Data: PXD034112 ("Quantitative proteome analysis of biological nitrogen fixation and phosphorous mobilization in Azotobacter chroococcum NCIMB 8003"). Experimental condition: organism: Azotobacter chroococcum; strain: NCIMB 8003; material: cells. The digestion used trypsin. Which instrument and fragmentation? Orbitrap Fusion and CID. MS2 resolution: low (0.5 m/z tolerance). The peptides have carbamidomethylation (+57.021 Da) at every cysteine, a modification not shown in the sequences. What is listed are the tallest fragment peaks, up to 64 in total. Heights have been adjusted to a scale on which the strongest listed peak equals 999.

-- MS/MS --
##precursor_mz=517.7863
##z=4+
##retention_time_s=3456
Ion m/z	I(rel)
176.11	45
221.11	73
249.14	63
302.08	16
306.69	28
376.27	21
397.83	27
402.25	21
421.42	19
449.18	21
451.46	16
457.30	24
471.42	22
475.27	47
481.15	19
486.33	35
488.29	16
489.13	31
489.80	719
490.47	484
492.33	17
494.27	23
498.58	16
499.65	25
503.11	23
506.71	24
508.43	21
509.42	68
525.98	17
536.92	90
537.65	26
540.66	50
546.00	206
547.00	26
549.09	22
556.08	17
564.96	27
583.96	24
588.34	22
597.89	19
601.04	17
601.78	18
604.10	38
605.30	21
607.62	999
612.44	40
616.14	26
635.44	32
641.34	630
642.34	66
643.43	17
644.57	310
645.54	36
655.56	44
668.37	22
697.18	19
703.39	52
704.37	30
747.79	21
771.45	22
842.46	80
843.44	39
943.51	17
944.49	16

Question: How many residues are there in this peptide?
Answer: 18 residues in total.

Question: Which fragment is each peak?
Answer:
mz,ion
221.11,a2+
249.14,b2+
449.18,b4+
457.30,y4-H2O+
475.27,y4+
489.80,y8++
536.92,b10-H2O++
546.00,b10++
588.34,y5+
607.62,y16+++
641.34,y17+++ or b17+++
668.37,y11++
703.39,y6+
704.37,y6+ M+1

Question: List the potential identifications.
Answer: FTAEGVKEIDFKDLNTLK - 0.99